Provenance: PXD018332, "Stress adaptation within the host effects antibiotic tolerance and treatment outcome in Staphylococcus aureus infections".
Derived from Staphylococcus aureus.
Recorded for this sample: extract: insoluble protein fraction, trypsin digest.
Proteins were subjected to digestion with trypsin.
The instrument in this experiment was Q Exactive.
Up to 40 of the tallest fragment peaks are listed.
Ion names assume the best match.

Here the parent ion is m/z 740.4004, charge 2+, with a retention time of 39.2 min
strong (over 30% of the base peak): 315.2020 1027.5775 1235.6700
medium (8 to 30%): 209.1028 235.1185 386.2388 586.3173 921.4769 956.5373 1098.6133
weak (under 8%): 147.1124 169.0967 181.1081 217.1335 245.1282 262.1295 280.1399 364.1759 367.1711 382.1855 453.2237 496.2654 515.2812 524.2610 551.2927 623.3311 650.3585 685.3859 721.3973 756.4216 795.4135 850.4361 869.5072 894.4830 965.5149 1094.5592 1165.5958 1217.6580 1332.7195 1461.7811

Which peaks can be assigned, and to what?
- y1 +K, 147.1124
- y3 +PA, 315.2020
- y4 +A, 386.2388
- y5 +E, 515.2812
- y6 +A, 586.3173
- y7 +V, 685.3859
- y8 +A, 756.4216
- y9 +L, 869.5072
- y10 +S, 956.5373
- y11 +A, 1027.5775
- y12 +A, 1098.6133
- y13 +H, 1235.6700
- y14 +P, 1332.7195
- b2 +FP, 245.1282
- b3 +H, 382.1855
- b4 +A, 453.2237
- b5 +A, 524.2610
- b8 +SLA, 795.4135
- b9 +V, 894.4830
- b10 +A, 965.5149
- b11 +E, 1094.5592
- b12 +A, 1165.5958
- y13-H2O, 1217.6580
- b3-H2O, 364.1759
- a2, 217.1335
- a5, 496.2654
- int. AP, 169.0967
- int. HA-CO, 181.1081
- int. HA, 209.1028
- int. PH, 235.1185
- int. HAA, 280.1399
- int. HAAS, 367.1711

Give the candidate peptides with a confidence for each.
FPHAASLAVAEAPAK
Confidence in the match: secure

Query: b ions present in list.
b2, b3, b4, b5, b8, b9, b10, b11 and b12.

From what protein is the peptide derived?
Chromosomal replication initiator protein DnaA (dnaA, P68867), residues 133 to 147 (not unique: other genes encoding it, 1).